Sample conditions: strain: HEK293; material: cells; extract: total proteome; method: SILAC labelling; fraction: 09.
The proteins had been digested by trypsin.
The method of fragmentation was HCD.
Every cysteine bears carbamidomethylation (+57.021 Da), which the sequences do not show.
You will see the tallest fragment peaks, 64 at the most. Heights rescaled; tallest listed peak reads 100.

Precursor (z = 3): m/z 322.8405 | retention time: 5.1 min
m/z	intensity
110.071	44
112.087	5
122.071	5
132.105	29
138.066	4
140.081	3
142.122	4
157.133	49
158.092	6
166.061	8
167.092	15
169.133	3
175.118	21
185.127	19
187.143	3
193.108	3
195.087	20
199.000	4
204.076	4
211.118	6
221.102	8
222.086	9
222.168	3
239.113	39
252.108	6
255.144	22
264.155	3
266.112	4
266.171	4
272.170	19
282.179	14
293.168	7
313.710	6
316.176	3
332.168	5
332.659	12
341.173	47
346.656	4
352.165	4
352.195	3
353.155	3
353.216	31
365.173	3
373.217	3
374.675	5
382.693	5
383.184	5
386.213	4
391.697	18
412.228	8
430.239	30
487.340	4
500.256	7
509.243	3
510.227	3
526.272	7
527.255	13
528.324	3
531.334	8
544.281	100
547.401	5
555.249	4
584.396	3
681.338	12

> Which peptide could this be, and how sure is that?
ALTHNGTPR, probability 99%

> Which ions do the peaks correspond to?
y5 = 544.281 | a2 = 157.133 | y6++ = 341.173 | immonium H = 110.071 | int. TH = 239.113 | y4 = 430.239 | y2-NH3 = 255.144 | y1 = 175.118 | y2 = 272.170 | b2 = 185.127 | y7++ = 391.697 | y5-NH3 = 527.255 | y6-NH3++ = 332.659 | y6 = 681.338 | int. TH-H2O = 221.102 | y4-H2O = 412.228 | y5-H2O = 526.272 | y1-NH3 = 158.092 | int. HN = 252.108 | int. TH-CO = 211.118 | immonium R-NH3 = 112.087 | y7-H2O++ = 382.693 | y6-H2O++ = 332.168 | y7-NH3++ = 383.184 | y3 = 373.217 | int. THN = 353.155 | int. LTH = 352.195

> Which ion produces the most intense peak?
Assignment for m/z 544.281: y5, i.e. the last 5 residues (NGTPR), charge 1+.